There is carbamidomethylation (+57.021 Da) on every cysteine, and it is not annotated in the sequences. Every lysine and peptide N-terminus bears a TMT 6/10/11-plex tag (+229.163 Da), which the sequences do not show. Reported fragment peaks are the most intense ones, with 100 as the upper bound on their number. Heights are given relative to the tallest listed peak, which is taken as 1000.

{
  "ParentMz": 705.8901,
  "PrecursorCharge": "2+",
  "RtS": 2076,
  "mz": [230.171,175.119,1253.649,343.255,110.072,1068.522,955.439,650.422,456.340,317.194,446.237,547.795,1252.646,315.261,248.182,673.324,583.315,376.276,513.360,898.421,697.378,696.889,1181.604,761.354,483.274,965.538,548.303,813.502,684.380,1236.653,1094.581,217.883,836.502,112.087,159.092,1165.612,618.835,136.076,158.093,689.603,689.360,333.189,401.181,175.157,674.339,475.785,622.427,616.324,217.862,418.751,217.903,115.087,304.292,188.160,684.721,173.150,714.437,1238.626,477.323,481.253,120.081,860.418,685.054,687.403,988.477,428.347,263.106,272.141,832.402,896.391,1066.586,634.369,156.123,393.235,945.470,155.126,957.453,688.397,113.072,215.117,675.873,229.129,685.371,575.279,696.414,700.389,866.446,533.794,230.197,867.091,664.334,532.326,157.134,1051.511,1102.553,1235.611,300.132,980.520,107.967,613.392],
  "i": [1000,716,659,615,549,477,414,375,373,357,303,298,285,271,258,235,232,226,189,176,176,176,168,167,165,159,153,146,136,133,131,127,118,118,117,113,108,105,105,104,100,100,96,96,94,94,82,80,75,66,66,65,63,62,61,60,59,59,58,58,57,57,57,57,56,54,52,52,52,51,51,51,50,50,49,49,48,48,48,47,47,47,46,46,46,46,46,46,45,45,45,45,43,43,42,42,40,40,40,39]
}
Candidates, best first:
#1 LLGHWEEAAR 99%
Modifications: only the fixed ones
Chemical formula: C61[13C]4H100N17[15N]O17
Theoretical neutral mass: 1409.7618 Da
Precursor mass error: +2.7 ppm
Share of listed intensity explained: 60%
From protein: Hsc70-interacting protein (St13, P50503)
Residues: 193-202
Taxon: Rattus norvegicus
Order not shown by the fragments: none
Fragment annotation: 110.072 is Imm-H | 112.087 is Imm-R-NH3 | 158.093 is y1-NH3 | 159.092 is Imm-W | 175.119 is y1 | 229.129 is y2-NH3 | 230.171 is whole tag | 315.261 is a1 | 317.194 is y3 | 343.255 is b1 | 418.751 is b5(2+) | 428.347 is a2 | 446.237 is y4 | 456.340 is b2 | 483.274 is b6(2+) | 513.360 is b3 | 547.795 is b7(2+) | 575.279 is y5 | 583.315 is b8(2+) | 618.835 is b9(2+) | 622.427 is a4 | 650.422 is b4 | 696.889 is precursor-H2O(2+) | 697.378 is precursor-NH3(2+) | 761.354 is y6 | 836.502 is b5 | 898.421 is y7 | 955.439 is y8 | 965.538 is b6 | 1051.511 is y9-NH3 | 1066.586 is a7 | 1068.522 is y9 | 1094.581 is b7 | 1165.612 is b8 | 1236.653 is b9

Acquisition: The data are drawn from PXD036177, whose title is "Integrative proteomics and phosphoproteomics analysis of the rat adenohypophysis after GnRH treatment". Organism: Rattus norvegicus. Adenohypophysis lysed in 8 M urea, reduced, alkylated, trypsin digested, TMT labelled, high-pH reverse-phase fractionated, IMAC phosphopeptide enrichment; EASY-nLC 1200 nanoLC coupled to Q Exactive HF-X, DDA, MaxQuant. Experimental condition: material: adenohypophysis; multiplexed conditions: negative control and GnRH (gonadorelin) treated. Digest: trypsin. Fragmented by HCD.